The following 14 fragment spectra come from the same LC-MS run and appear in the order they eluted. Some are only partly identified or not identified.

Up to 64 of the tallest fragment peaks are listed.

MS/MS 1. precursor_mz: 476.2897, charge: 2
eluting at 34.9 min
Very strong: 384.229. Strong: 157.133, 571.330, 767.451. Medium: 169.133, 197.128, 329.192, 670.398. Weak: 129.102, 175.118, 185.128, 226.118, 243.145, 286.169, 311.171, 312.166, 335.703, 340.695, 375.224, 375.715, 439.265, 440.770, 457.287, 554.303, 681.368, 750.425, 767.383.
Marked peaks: 157.133 a2 | 169.133 int PV-CO | 175.118 y1 | 185.128 b2 | 197.128 int PV | 243.145 int NK | 286.169 y5++ | 311.171 int PVN | 312.166 y3-NH3 | 329.192 y3 | 335.703 y6++ | 375.715 y7-NH3++ | 384.229 y7++ | 439.265 int PVNK | 440.770 y8++ | 457.287 y4 | 554.303 y5-NH3 | 571.330 y5 | 670.398 y6 | 750.425 y7-NH3 | 767.451 y7
Best hit: AIPVNKPGR
Conf.: almost certain, 99%
Other possibilities: none close

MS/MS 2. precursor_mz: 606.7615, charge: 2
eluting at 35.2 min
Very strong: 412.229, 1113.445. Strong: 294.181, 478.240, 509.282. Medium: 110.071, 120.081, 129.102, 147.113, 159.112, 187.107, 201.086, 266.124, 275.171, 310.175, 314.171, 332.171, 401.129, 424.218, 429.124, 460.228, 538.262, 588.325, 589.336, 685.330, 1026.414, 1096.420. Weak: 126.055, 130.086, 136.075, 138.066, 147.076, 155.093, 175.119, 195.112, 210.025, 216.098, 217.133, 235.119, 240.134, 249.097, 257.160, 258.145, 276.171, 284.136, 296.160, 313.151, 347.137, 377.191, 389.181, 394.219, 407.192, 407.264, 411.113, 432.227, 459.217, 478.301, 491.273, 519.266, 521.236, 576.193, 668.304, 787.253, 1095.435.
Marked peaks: 120.081 imm(F) | 129.102 y1-H2O | 130.086 y1-NH3 | 136.075 imm(Y) | 147.113 y1 | 159.112 a2 | 187.107 b2 | 310.175 y2 | 407.192 y3-NH3 | 424.218 y3 | 429.124 int SD(-h2o)DE | 521.236 y4-NH3 | 538.262 y4 | 668.304 y5-NH3 | 685.330 y5 | 1026.414 y8 | 1095.435 y9-H2O | 1096.420 y9-NH3 | 1113.445 y9
Best hit: VSD(-h2o)DEFNNYK
Conf.: less likely, 35%
Other possibilities: VSDD(-h2o)EFNNYK, less likely, 25%; VSDDE(-h2o)FNNYK, less likely, 25%
Same sequence; the site is what is uncertain.

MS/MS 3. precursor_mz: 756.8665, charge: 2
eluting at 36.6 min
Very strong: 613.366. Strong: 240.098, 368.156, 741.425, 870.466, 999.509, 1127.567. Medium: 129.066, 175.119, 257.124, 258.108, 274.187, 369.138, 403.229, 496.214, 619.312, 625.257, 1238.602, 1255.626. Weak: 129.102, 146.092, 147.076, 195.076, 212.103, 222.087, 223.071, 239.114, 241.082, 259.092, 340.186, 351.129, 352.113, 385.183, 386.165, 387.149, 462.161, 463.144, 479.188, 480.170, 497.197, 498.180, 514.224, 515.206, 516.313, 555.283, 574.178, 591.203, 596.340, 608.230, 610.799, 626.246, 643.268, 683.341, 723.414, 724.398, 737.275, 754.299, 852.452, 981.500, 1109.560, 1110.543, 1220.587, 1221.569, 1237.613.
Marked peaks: 175.119 y1 | 240.098 b2-H2O | 241.082 b2-NH3 | 257.124 int QQ | 258.108 b2 | 259.092 int EE | 274.187 y2 | 340.186 int PLE | 368.156 b3-H2O | 369.138 b3-NH3 | 385.183 int QQQ | 386.165 b3 | 387.149 int QEE | 403.229 y3 | 496.214 b4-H2O | 497.197 b4-NH3 | 514.224 b4 | 515.206 int QQEE | 516.313 y4 | 555.283 y9-H2O++ | 596.340 y5-NH3 | 613.366 y5 | 619.312 y10-H2O++ | 625.257 b5-H2O | 626.246 b5-NH3 | 643.268 b5 | 683.341 y11-H2O++ | 723.414 y6-H2O | 724.398 y6-NH3 | 741.425 y6 | 754.299 b6-H2O | 852.452 y7-H2O | 870.466 y7 | 981.500 y8-H2O | 999.509 y8 | 1109.560 y9-H2O | 1110.543 y9-NH3 | 1127.567 y9 | 1237.613 y10-H2O | 1238.602 y10-NH3 | 1255.626 y10
Best hit: EQQQEEQPLEVR
Conf.: almost certain, 99%
Other possibilities: none close

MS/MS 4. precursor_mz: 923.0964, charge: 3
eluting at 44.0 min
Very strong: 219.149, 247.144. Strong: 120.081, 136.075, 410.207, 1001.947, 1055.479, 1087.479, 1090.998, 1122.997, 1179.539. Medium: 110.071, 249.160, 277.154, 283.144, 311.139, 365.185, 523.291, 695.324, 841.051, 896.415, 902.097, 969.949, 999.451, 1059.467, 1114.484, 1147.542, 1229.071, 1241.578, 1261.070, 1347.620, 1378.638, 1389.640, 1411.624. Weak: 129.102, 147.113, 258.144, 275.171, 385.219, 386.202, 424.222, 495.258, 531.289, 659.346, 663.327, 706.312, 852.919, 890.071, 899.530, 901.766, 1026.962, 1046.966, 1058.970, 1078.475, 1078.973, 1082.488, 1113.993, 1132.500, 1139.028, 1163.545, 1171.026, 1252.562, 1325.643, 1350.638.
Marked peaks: 110.071 imm(H) | 120.081 imm(F) | 129.102 y1-H2O | 136.075 imm(Y) | 147.113 y1 | 219.149 a2 | 247.144 b2 | 249.160 int YL-CO | 258.144 y2-NH3 | 275.171 y2 | 277.154 int YL | 283.144 int FY-CO | 311.139 int FY | 385.219 y3-H2O | 386.202 y3-NH3 | 410.207 b3 | 424.222 int FYL | 495.258 int FYLA | 523.291 b4 | 531.289 y4 | 659.346 y5 | 663.327 y11-CH4SO++ | 695.324 y11++ | 841.051 y21+++ | 890.071 y22+++ | 901.766 precursor-CH4SO+++ | 902.097 precursor-CH4SO+++ 13C | 969.949 y16-CH4SO++ | 999.451 b9 | 1001.947 y16++ | 1055.479 y18-CH4SO++ | 1058.970 y17++ | 1059.467 y17++ 13C | 1078.475 y18-H2O++ | 1078.973 y18-NH3++ | 1087.479 y18++ | 1090.998 y19-CH4SO++ | 1113.993 y19-H2O++ | 1114.484 y19-NH3++ | 1122.997 y19++ | 1147.542 y20-CH4SO++ | 1163.545 y9 | 1171.026 y20-NH3++ | 1179.539 y20++ | 1229.071 y21-CH4SO++ | 1241.578 b11 | 1252.562 y21-NH3++ | 1261.070 y21++ | 1325.643 y11-CH4SO | 1350.638 a12 | 1378.638 b12 | 1389.640 y11
Best hit: VFYLAGNPDIEHPETM(ox)QQQQQQK + a sodium ion in place of a proton (+21.982 Da) (site open)
Conf.: highly likely, 90%
Other possibilities: none close

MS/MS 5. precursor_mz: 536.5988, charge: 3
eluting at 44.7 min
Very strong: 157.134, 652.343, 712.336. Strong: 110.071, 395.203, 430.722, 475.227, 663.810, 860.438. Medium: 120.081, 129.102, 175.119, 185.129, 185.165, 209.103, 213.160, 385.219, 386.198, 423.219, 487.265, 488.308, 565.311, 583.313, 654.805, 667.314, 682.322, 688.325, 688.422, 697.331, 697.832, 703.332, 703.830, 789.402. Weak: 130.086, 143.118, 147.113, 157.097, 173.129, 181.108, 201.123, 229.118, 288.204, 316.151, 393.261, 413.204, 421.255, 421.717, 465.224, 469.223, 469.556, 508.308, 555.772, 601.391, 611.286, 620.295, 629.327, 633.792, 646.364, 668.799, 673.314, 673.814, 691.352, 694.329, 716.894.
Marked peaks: 110.071 imm(H) | 157.134 a2 | 175.119 y1 | 181.108 int AH-CO | 185.129 b2 | 185.165 int VL-CO | 209.103 int AH | 213.160 int VL | 288.204 y2 | 385.219 y3-NH3 | 386.198 y6-H2O++ | 395.203 y6++ | 421.255 int VLAH | 421.717 y7-H2O++ | 430.722 y7++ | 475.227 y12+++ | 487.265 y8++ | 565.311 y4 | 611.286 y10-H2O++ | 620.295 y10++ | 652.343 y5 | 654.805 y11-H2O++ | 663.810 y11++ | 703.332 y12-H2O++ | 703.830 y12-NH3++ | 712.336 y12++ | 789.402 y6 | 860.438 y7
Best hit: AIPSEVLAHSYNLR with a calcium ion in place of two protons (+37.947 Da) (unlocalised)
Conf.: highly likely, 90%
Other possibilities: none close

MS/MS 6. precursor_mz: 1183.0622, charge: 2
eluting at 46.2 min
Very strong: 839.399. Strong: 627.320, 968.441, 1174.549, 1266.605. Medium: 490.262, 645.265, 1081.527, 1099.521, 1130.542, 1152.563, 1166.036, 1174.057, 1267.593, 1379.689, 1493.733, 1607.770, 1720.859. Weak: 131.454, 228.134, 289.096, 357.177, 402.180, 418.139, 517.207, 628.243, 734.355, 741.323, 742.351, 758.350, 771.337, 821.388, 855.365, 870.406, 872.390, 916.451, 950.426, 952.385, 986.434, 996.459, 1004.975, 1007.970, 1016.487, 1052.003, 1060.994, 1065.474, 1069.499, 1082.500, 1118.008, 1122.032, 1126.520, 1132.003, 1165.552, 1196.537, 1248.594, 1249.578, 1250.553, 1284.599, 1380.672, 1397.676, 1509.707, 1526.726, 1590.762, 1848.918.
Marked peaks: 228.134 b2 | 289.096 int C(cam)Q | 357.177 b3 | 402.180 int C(cam)QL | 418.139 int EC(cam)Q | 490.262 y4 | 517.207 b4 | 627.320 y5 | 628.243 b5-NH3 | 645.265 b5 | 734.355 int PDHRVE | 741.323 b6-NH3 | 742.351 y6 | 758.350 b6 | 821.388 y7-H2O | 839.399 y7 | 855.365 b7-NH3 | 872.390 b7 | 916.451 y16-NH3++ | 950.426 y8-H2O | 968.441 y8 | 986.434 b8 | 996.459 y17-NH3++ | 1004.975 y17++ | 1007.970 b17-NH3++ | 1016.487 b17++ | 1060.994 y18-NH3++ | 1069.499 y18++ | 1081.527 y9 | 1082.500 b9-NH3 | 1099.521 b9 | 1118.008 y19-NH3++ | 1122.032 b19-NH3++ | 1126.520 y19++ | 1130.542 b19++ | 1152.563 y10 | 1174.057 precursor-H2O++ | 1174.549 precursor-NH3++ | 1196.537 b10-NH3 | 1248.594 y11-H2O | 1249.578 y11-NH3 | 1266.605 y11 | 1284.599 b11 | 1379.689 y12 | 1397.676 b12 | 1493.733 y13 | 1509.707 b13-NH3 | 1526.726 b13 | 1590.762 y14-NH3 | 1607.770 y14 | 1720.859 y15 | 1848.918 y16
Best hit: LNEC(cam)QLNNLNALEPDHRVES
Conf.: almost certain, 99%
Other possibilities: none close

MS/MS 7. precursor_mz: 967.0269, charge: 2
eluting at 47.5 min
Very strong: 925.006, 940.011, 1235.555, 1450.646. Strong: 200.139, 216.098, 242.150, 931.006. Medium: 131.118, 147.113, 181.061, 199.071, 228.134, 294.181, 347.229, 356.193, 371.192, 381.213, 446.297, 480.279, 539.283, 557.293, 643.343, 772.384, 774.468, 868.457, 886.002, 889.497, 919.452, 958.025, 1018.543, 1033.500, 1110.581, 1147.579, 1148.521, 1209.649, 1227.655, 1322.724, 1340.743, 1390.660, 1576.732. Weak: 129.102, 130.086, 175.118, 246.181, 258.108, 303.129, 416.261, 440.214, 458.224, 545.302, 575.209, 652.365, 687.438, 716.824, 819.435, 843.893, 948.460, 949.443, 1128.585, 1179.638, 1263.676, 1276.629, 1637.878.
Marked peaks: 175.118 y1 | 242.150 b2 | 371.192 b3 | 416.261 y3 | 440.214 b4-H2O | 458.224 b4 | 539.283 b5-H2O | 545.302 y4 | 557.293 b5 | 652.365 b6-H2O | 958.025 precursor-H2O++ | 1018.543 y7-NH3 | 1147.579 y8-NH3 | 1263.676 y9
Best hit: LQESVIVEISK(hex)EQIR
Conf.: less likely, 30%
Other possibilities: another sequence or form, more likely than not, 70%

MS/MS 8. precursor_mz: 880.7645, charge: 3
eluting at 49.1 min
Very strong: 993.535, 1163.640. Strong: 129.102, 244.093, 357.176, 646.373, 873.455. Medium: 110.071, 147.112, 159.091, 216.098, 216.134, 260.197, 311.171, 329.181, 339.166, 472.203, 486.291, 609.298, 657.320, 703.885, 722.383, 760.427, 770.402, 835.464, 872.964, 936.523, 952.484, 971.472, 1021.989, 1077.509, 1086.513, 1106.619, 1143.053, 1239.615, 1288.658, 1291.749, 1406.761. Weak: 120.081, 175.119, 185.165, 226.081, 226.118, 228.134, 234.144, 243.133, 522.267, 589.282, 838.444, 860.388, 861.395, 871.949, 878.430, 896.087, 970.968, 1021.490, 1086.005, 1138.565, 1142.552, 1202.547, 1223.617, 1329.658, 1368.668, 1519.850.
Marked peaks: 110.071 imm(H) | 129.102 y1-H2O | 147.112 y1 | 159.091 imm(W) | 216.098 a3 | 216.134 y2-H2O | 226.081 b3-H2O | 228.134 int GGL | 234.144 y2 | 244.093 b3 | 329.181 a4 | 339.166 b4-H2O | 357.176 b4 | 970.968 y17++ | 971.472 y17++ 13C | 1021.490 y18++ | 1021.989 y18++ 13C | 1086.005 y19++ | 1142.552 y20++ | 1143.053 y20++ 13C | 1288.658 y12
Best hit: EGGLIETWNSQHPELQC(cam)AGVTVSK
Conf.: highly likely, 90%
Other possibilities: none close

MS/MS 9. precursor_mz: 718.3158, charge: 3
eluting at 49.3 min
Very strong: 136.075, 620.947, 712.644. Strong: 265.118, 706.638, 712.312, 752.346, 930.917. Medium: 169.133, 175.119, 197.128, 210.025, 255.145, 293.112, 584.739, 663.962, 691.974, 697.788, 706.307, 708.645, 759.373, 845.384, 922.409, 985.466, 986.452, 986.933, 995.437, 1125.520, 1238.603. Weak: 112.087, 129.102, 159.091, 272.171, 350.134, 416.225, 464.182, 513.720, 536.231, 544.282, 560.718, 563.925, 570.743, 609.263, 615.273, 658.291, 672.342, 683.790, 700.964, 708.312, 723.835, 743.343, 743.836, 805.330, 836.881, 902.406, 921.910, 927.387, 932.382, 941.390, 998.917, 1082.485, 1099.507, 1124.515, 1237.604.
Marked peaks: no ion series assigned
Best hit: unidentified

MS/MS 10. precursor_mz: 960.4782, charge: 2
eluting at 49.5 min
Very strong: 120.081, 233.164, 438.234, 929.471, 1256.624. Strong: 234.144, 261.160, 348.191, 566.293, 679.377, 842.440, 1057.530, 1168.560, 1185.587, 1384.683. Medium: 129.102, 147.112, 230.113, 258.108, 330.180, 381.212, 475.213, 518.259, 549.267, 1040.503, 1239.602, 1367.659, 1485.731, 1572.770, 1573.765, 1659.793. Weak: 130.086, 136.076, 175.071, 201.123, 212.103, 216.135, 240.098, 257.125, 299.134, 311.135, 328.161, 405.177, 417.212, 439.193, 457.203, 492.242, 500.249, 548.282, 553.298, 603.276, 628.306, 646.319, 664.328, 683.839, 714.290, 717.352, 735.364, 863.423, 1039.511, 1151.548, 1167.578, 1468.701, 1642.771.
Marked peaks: 120.081 imm(F) | 129.102 y1-H2O | 130.086 y1-NH3 | 136.076 imm(Y) | 147.112 y1 | 175.071 int SS | 201.123 int LS | 212.103 int TQ-H2O | 216.135 y2-H2O | 230.113 int TQ | 233.164 a2 | 234.144 y2 | 257.125 int QQ | 261.160 b2 | 328.161 int QAQ | 330.180 b3-H2O | 348.191 b3 | 381.212 y3 | 417.212 b4-H2O | 438.234 y4 | 492.242 int QSYL | 518.259 b5-H2O | 548.282 y5-H2O | 549.267 y5-NH3 | 566.293 y5 | 646.319 b6-H2O | 664.328 b6 | 679.377 y6 | 683.839 y12-H2O++ | 717.352 b7-H2O | 735.364 b7 | 842.440 y7 | 863.423 b8 | 929.471 y8 | 1039.511 y9-H2O | 1040.503 y9-NH3 | 1057.530 y9 | 1167.578 y10-H2O | 1168.560 y10-NH3 | 1185.587 y10 | 1239.602 y11-NH3 | 1256.624 y11 | 1367.659 y12-NH3 | 1384.683 y12 | 1468.701 y13-NH3 | 1485.731 y13 | 1572.770 y14 | 1573.765 y14 13C | 1642.771 y15-NH3 | 1659.793 y15
Best hit: FLSSTQAQQSYLQGFSK
Conf.: almost certain, 99%
Other possibilities: none close

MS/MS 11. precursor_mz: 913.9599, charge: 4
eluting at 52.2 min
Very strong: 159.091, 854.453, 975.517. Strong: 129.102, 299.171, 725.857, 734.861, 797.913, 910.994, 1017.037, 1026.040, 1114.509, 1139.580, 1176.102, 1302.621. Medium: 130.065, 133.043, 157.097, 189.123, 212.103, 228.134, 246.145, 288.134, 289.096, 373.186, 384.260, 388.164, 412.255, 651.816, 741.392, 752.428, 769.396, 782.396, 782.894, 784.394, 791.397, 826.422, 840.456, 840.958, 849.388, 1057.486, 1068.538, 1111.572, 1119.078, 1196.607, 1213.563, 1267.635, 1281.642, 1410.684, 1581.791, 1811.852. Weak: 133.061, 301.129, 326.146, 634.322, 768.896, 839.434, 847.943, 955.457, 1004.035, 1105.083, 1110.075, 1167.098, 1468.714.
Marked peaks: 129.102 int GV-CO | 133.043 imm(C(cam)) | 157.097 int GV | 159.091 imm(W) | 189.123 y2 | 212.103 int NP | 228.134 b2 | 246.145 y3 | 288.134 int TW | 289.096 int QC(cam) | 299.171 b3 | 301.129 int WN | 326.146 int NPN | 373.186 int PFQ | 384.260 a4 | 388.164 int C(cam)AGV | 412.255 b4 | 651.816 y12++ | 752.428 b7 | 769.396 b14++ | 797.913 b15++ | 849.388 y8 | 854.453 b16++ | 910.994 b17++ | 975.517 b18++ | 1017.037 b19-H2O++ | 1026.040 b19++ | 1110.075 b20-H2O++ | 1119.078 b20++ | 1167.098 b21-H2O++ | 1176.102 b21++ | 1281.642 b23++ | 1302.621 y12
Best hit: LNALKPDNRIESEGGLIETWNPNNKPFQC(cam)AGVA
Conf.: almost certain, 99%
Other possibilities: none close

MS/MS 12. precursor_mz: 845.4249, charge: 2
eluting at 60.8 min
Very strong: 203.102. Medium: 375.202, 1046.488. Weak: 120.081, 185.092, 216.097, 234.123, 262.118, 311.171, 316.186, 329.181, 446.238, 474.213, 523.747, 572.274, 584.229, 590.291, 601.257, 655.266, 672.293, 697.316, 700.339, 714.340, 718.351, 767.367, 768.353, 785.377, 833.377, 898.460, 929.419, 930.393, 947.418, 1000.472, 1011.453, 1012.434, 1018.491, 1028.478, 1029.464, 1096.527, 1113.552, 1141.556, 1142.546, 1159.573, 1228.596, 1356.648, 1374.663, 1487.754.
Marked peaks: 120.081 imm(F) | 185.092 y2-H2O | 203.102 y2 | 216.097 int SQ | 234.123 a2 | 262.118 b2 | 311.171 int ISQ-H2O | 316.186 y3 | 329.181 int ISQ | 375.202 b3 | 446.238 b4 | 590.291 b6 | 700.339 b7-H2O | 718.351 b7 | 833.377 b8 | 930.393 b9-NH3 | 947.418 b9 | 1018.491 a10 | 1028.478 b10-H2O | 1029.464 b10-NH3 | 1046.488 b10 | 1141.556 b11-H2O | 1142.546 b11-NH3 | 1159.573 b11 | 1228.596 b12-H2O | 1356.648 b13-H2O | 1374.663 b13 | 1487.754 b14
Best hit: NFLAGSQDNVISQIPS
Conf.: almost certain, 99%
Other possibilities: none close

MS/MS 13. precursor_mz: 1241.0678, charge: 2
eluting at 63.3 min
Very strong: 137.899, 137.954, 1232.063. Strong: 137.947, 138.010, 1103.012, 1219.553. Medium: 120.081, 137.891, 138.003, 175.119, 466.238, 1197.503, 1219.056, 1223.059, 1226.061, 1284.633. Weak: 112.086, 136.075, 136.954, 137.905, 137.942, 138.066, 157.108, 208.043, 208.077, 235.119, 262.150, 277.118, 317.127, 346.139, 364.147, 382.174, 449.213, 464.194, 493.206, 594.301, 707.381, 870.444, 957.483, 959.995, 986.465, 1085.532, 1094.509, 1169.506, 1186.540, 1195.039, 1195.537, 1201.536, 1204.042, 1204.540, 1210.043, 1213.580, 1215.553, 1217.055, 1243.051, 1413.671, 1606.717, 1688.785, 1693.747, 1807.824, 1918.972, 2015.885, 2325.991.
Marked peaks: no ion series assigned
Best hit: no confident match

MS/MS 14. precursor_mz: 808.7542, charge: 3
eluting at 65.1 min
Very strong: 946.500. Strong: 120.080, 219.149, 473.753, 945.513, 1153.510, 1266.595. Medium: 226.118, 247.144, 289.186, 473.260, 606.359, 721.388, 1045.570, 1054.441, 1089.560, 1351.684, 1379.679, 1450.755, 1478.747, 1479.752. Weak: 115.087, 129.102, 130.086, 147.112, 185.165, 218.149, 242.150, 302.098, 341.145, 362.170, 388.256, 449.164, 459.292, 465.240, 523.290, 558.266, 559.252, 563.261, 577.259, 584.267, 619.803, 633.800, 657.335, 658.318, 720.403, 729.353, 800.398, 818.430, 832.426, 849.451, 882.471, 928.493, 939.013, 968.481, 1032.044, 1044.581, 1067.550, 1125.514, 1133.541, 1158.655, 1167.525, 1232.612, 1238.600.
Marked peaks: no ion series assigned
Best hit: no reliable match

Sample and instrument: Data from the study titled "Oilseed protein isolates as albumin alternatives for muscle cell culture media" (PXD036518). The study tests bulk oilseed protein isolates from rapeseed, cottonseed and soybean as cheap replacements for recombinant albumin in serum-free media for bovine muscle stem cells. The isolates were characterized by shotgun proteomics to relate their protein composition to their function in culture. Sample conditions: organism: Glycine max; material: soybean protein isolate; extract: alkaline extraction, acid precipitation, soluble at pH 7.2, ultrafiltration 3 kDa. Protease: trypsin. Precursors were fragmented using HCD; instrument: Orbitrap Exploris 480.